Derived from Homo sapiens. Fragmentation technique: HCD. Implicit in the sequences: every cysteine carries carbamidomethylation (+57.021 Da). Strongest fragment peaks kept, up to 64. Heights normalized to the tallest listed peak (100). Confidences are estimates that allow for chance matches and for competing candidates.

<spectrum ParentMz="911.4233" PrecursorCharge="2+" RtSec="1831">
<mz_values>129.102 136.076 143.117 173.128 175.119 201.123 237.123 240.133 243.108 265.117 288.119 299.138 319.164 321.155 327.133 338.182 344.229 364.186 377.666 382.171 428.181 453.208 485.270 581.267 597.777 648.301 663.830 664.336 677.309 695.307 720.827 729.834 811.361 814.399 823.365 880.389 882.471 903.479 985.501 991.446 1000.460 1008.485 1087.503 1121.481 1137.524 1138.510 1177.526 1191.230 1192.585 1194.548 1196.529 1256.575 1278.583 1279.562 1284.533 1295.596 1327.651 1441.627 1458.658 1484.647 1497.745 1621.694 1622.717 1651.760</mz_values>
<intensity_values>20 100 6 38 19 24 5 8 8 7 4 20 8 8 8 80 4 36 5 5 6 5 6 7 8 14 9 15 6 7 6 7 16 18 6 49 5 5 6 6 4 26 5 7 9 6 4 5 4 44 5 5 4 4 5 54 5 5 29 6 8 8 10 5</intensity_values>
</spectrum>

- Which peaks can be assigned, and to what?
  {"immonium Y": 136.08, "a2": 173.13, "y1": 175.12, "b2": 201.12, "internal YT-CO": 237.12, "internal QN": 243.11, "internal YT": 265.12, "internal TGE": 288.12, "internal YY-CO": 299.14, "y2-NH3": 321.16, "internal YY": 327.13, "y2": 338.18, "b3": 364.19, "internal YYT": 428.18, "y3": 453.21, "y4": 581.27, "y10++": 597.78, "y11++": 648.30, "y5": 695.31, "y12-H2O++": 720.83, "y12++": 729.83, "y13++": 811.36, "y6": 823.37, "y7": 880.39, "y8": 1008.49, "y9": 1137.52, "y10-NH3": 1177.53, "y10": 1194.55, "y11": 1295.60, "y12-NH3": 1441.63, "y12": 1458.66}

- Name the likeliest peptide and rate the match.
  SLYYTGEKGQNQDYR - 0.99